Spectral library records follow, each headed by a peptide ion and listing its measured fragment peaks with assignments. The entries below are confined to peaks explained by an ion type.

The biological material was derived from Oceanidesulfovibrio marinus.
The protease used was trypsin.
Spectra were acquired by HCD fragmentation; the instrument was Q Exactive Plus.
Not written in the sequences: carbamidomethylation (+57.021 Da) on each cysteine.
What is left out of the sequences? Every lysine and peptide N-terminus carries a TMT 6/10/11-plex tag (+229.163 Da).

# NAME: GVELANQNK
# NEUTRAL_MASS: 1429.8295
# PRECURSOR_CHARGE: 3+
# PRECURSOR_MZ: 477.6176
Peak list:
101.0713 / 107 (Imm-Q)
230.1698 / 999 (tag ion)
376.2747 / 1000 (y1)
386.2588 / 219 (b2)
487.3056 / 149 (a3)
490.3174 / 521 (y2)
515.3015 / 854 (b3)
601.3489 / 134 (y3-NH3)
610.3765 / 96 (b4-H2O)
618.3768 / 111 (y3)
628.3864 / 670 (b4)
699.4218 / 310 (b5)
Conf.: secure

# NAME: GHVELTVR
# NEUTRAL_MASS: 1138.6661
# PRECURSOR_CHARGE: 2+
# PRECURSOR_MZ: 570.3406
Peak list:
110.0715 / 473 (Imm-H)
112.0872 / 144 (Imm-R-NH3)
158.0922 / 187 (y1-NH3)
175.1188 / 1000 (y1)
230.1701 / 687 (tag ion)
287.1904 / 124 (b1)
326.6842 / 147 (b4++)
383.2263 / 164 (b5++)
424.2501 / 130 (b2)
424.7442 / 277 (b6-H2O++)
433.7493 / 103 (b6++)
488.3194 / 225 (y4)
523.3177 / 135 (b3)
561.3309 / 102 (precursor-H2O++)
652.3615 / 223 (b4)
765.4474 / 88 (b5)
848.4875 / 66 (b6-H2O)
853.4919 / 58 (y7)
866.4940 / 105 (b6)
Conf.: secure

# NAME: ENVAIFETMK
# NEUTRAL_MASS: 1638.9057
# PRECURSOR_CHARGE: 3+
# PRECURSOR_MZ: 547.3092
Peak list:
102.0555 / 65 (Imm-E)
104.0533 / 61 (Imm-M)
120.0810 / 1000 (Imm-F)
230.1700 / 277 (tag ion)
233.1644 / 50 (IF-CO internal)
249.1231 / 124 (FE-CO internal)
254.1620 / 48 (y2++)
261.1595 / 44 (IF internal)
277.1180 / 191 (FE internal)
359.2126 / 42 (b1)
376.2754 / 671 (y1)
473.2565 / 141 (b2)
507.3160 / 362 (y2)
544.3278 / 76 (a3)
572.3231 / 358 (b3)
590.3550 / 38 (y3-H2O)
608.3639 / 450 (y3)
643.3610 / 843 (b4)
719.3955 / 90 (y4-H2O)
728.4501 / 47 (a5)
737.4062 / 163 (y4)
756.4453 / 586 (b5)
866.4645 / 47 (y5-H2O)
884.4767 / 111 (y5)
903.5114 / 65 (b6)
Conf.: secure

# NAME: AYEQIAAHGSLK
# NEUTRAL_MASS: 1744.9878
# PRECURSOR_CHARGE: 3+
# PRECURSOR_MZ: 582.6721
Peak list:
102.0552 / 64 (Imm-E)
110.0714 / 1000 (Imm-H)
230.1699 / 358 (tag ion)
376.2748 / 432 (y1)
385.7393 / 102 (y5++)
576.3913 / 67 (y3)
633.4125 / 160 (y4)
721.3715 / 95 (b4)
816.4455 / 42 (b5-H2O)
905.4937 / 50 (b6)
976.5278 / 64 (b7)
Conf.: probable